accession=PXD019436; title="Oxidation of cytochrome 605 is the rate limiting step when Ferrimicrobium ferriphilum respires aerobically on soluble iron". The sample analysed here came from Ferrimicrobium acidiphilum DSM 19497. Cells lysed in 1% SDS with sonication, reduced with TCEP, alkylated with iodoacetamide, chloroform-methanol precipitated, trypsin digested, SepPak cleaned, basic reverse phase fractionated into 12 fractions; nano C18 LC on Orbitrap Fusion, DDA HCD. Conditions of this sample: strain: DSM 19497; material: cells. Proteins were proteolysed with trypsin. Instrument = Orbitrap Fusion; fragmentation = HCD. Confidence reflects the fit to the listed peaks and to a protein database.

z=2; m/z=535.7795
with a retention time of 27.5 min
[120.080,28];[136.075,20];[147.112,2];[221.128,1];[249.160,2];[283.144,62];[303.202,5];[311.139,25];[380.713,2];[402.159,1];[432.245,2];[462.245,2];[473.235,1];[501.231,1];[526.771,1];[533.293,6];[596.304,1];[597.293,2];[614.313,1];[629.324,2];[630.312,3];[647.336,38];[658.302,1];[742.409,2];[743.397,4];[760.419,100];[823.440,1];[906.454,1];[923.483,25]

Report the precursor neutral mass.
1069.544 Da; that is (m/z − 1.00728) times 2.

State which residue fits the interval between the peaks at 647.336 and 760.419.
That is a gap of 113.083, so it matches leucine or isoleucine (L/I) (residue mass 113.084).

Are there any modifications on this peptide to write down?
No, none.

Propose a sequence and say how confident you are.
FYINTEGVK
Certainty: 0.99

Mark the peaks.
m/z 760.419: y7
m/z 283.144: a2
m/z 647.336: y6
m/z 120.080: immonium F
m/z 311.139: b2
m/z 923.483: y8
m/z 136.075: immonium Y
m/z 533.293: y5
m/z 303.202: y3
m/z 743.397: y7-NH3
m/z 630.312: y6-NH3
m/z 742.409: y7-H2O
m/z 432.245: y4
m/z 147.112: y1
m/z 380.713: y7++
m/z 462.245: y8++
m/z 629.324: y6-H2O
m/z 906.454: y8-NH3
m/z 402.159: int NTEG
m/z 526.771: parent-H2O++

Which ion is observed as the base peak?
Peak at m/z 760.419, assigned y7: the last 7 residues (INTEGVK), charge 1+.

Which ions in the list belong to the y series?
y1, y3, y4, y5, y6, y7 and y8.